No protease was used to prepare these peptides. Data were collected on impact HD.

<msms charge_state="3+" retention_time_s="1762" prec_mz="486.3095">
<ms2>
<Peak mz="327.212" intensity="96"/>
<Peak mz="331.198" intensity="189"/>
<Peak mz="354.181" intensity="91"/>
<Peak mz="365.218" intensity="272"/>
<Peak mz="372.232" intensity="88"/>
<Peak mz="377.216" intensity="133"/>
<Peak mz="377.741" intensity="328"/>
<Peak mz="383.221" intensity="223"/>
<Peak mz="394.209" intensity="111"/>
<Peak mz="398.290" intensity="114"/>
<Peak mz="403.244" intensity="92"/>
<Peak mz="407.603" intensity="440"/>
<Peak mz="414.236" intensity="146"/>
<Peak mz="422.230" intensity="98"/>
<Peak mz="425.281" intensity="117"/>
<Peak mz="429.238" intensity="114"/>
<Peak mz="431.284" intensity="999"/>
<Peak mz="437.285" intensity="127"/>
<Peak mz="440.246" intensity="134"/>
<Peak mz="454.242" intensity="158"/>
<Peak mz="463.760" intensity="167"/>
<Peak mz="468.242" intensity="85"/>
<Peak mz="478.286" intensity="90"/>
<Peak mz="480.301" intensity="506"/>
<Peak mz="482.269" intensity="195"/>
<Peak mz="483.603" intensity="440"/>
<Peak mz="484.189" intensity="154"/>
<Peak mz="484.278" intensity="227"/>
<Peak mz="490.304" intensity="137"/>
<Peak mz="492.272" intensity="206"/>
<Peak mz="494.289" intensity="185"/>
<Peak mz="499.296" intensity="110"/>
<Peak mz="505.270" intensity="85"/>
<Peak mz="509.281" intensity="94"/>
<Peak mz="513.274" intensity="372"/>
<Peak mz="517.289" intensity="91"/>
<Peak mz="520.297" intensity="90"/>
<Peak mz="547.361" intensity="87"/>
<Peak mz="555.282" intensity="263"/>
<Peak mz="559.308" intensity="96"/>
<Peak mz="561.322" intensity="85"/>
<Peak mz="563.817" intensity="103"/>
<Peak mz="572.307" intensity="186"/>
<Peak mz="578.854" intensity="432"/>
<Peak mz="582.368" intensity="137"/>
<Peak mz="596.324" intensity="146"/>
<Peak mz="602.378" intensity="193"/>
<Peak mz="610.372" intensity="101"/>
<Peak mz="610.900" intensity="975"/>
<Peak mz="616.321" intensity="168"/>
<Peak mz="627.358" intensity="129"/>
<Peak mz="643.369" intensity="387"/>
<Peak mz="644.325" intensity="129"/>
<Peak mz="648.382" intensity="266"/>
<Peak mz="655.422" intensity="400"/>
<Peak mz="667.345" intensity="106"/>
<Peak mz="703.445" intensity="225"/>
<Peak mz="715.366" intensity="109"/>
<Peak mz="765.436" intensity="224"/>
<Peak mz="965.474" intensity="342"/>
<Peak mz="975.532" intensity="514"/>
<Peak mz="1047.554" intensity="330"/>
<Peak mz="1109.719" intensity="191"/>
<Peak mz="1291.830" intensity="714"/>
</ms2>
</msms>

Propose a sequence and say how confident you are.
  VARLSARPKLKAF	very high

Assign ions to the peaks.
610.900 (b11^2), 1291.830 (b12), 480.301 (precursor-H2O^3), 377.741 (b7^2), 365.218 (y3), 703.445 (y6), 602.378 (b11-NH3^2), 490.304 (b9^2), 327.212 (b3)